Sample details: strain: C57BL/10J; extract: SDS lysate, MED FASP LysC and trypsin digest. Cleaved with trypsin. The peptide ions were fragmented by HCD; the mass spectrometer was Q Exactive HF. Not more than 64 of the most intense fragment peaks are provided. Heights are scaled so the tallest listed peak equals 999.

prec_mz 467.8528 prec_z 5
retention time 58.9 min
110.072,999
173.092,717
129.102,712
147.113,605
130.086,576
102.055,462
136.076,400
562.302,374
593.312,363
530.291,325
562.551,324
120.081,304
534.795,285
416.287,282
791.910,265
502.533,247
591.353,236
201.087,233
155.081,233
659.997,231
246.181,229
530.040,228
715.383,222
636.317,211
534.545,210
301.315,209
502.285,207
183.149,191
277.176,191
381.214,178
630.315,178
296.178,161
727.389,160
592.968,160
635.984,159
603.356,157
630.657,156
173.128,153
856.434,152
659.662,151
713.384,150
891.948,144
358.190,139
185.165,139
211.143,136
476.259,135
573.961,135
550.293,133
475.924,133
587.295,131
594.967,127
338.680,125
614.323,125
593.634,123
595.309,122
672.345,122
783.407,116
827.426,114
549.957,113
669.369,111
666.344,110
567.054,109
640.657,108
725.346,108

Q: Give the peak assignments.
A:
147.113: y1
246.181: y2
416.287: y4
277.176: y5^2+
715.383: y12^2+
669.369: y17^3+
201.087: b2
713.384: b12^2+
475.924: b12^3+
827.426: b14^2+
891.948: b15^2+
594.967: b15^3+
640.657: b16^3+
659.662: b17^3+
129.102: y1-18
130.086: y1-17
173.092: a2
102.055: Imm-E
110.072: Imm-H
136.076: Imm-Y
476.259: b12^3+ iso1
659.997: b17^3+ iso1

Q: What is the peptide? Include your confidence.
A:
#1 AEEHRGLLSIRYPMEHGIVK, high, 99%